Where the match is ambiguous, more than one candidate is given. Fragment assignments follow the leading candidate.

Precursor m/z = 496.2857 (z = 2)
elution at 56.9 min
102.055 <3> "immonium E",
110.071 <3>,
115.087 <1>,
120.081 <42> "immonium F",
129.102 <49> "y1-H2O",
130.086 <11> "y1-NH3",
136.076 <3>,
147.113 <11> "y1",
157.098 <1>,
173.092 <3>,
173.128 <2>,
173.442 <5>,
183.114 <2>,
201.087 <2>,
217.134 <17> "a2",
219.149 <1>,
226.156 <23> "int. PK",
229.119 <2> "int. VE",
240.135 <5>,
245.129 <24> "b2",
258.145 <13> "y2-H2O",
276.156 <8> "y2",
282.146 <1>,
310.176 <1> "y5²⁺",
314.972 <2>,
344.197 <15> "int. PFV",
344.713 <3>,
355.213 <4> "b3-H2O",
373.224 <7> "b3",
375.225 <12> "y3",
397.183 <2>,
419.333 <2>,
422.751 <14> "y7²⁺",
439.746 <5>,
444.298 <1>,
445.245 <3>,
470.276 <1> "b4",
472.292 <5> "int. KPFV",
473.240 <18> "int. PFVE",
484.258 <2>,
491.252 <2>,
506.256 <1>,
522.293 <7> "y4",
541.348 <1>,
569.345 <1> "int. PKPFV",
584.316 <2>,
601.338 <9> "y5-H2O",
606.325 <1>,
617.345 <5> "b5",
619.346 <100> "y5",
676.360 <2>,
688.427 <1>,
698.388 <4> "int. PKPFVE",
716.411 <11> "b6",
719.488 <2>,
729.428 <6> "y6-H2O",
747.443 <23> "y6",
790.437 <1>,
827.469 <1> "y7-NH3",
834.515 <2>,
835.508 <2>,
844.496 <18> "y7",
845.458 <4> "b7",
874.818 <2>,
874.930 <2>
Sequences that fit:
1. FPKPFVEK (confidence 0.99)
Mods: none
Elemental formula: C50H74N10O11
Matched intensity: 87%
Bond coverage: 7 of 7
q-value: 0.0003
Source protein: Inositol hexakisphosphate and diphosphoinositol-pentakisphosphate kinase 1 (PPIP5K1, Q6PFW1)
Residues: 191-198
Taxon: Homo sapiens
Neutral mass: 990.557 Da
Order not fixed by the main ion series: none

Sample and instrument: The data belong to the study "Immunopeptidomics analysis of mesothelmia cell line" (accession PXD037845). Sample from Homo sapiens. The spectra come from peptides that were not subjected to protease digestion. The instrument in this experiment was Orbitrap Fusion.